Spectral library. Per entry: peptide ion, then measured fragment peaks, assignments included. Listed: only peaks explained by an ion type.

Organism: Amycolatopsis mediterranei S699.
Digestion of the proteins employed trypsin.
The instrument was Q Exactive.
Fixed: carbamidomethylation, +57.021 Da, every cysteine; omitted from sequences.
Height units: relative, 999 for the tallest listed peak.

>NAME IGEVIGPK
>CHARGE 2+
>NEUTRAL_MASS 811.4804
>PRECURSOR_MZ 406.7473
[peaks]
70.066 / 48 = Imm-P; 72.081 / 40 = Imm-V
84.081 / 19 = Imm-K-17; 86.097 / 999 = Imm-L/I
102.055 / 14 = Imm-E; 129.102 / 14 = y1-18
143.118 / 32 = a2; 147.113 / 18 = y1
171.112 / 65 = b2; 187.072 / 15 = internal GE
226.155 / 15 = y2-18; 244.165 / 79 = y2
286.139 / 39 = internal GEV; 300.155 / 16 = b3
301.186 / 163 = y3; 414.270 / 74 = y4
513.338 / 47 = y5; 642.383 / 60 = y6
699.402 / 267 = y7
//
How sure: 99%

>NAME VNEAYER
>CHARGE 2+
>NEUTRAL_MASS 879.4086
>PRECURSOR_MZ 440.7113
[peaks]
72.081 / 999 = Imm-V; 102.055 / 20 = Imm-E
136.076 / 65 = Imm-Y; 175.119 / 206 = y1
186.124 / 76 = a2; 197.092 / 91 = b2-17
214.118 / 148 = b2; 216.099 / 21 = internal NE-28
244.094 / 36 = internal NE; 304.158 / 46 = y2
326.134 / 70 = b3-17; 467.225 / 249 = y3
538.262 / 291 = y4; 649.293 / 32 = y5-18
667.305 / 235 = y5; 764.320 / 65 = y6-17
781.341 / 156 = y6
//
How sure: 99%

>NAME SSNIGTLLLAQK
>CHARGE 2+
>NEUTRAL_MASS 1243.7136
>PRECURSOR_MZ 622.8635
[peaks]
86.097 / 379 = Imm-L/I; 87.056 / 842 = Imm-N
129.102 / 105 = y1-18; 130.086 / 33 = y1-17
147.076 / 104 = a2; 147.112 / 118 = y1
175.071 / 105 = b2; 199.179 / 63 = internal LL-28
200.139 / 266 = internal NI-28; 202.081 / 71 = internal SN
227.175 / 66 = internal LL; 228.133 / 83 = internal NI
258.143 / 114 = y2-17; 261.120 / 67 = a3
271.103 / 86 = b3-18; 275.170 / 122 = y2
289.113 / 378 = b3; 346.207 / 302 = y3
374.202 / 125 = a4; 385.243 / 104 = y7-17^2
402.196 / 86 = b4; 459.292 / 220 = y4
572.373 / 171 = y5; 685.459 / 119 = y6
825.518 / 118 = y8-18; 843.529 / 999 = y8
956.609 / 115 = y9; 1070.644 / 68 = y10
//
How sure: 99%